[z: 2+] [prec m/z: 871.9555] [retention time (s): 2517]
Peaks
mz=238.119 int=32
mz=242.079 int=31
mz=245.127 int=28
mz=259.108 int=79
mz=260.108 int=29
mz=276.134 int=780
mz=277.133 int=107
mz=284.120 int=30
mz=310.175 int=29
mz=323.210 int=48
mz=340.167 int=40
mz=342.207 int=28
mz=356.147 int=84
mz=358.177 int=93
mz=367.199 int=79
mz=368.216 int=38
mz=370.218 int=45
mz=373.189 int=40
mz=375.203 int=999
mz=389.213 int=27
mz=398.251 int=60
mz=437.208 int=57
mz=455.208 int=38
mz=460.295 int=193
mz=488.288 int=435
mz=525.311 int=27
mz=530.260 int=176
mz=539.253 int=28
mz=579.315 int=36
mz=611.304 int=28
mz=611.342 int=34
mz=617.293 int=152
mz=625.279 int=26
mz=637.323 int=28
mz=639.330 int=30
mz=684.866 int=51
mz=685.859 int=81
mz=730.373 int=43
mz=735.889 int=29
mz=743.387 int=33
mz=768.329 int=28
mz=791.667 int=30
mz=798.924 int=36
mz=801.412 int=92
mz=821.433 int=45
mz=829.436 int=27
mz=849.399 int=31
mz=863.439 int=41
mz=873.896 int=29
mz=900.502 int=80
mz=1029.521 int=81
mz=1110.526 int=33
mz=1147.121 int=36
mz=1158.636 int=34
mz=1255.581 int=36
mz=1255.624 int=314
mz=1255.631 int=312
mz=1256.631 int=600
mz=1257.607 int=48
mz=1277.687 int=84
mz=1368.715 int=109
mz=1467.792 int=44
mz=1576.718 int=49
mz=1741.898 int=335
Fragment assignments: y2 (310.175), y3 (367.199), y4 (530.260), y5 (617.293), y6 (730.373), y7 (801.412), y9 (1029.521), y11 (1255.624), y12 (1368.715), y12 2+ (684.866), y13 (1467.792), b2 (276.134), b3 (375.203), b4 (488.288), b2-NH3 (259.108), b3-NH3 (358.177), a4 (460.295), prec-NH3 2+ (863.439), int PEE (356.147)
Top hit: FQVLPEEVALSYGYK (confident, 99%)
Mods: none
Elemental formula: C83H123N17O24
Precursor error: +2.2 ppm
Matched intensity: 57%
Backbone bonds with an ion: 10 of 14
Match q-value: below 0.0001
Source protein: TonB-dependent outer membrane receptor (CCNA_02106, A0A0H3C874)
Taxon: Caulobacter vibrioides

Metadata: The sample material stems from Caulobacter vibrioides NA1000. Conditions of this sample: strain: NA1000; material: whole cells. Digestion enzyme: trypsin. Analysis was carried out on timsTOF Pro.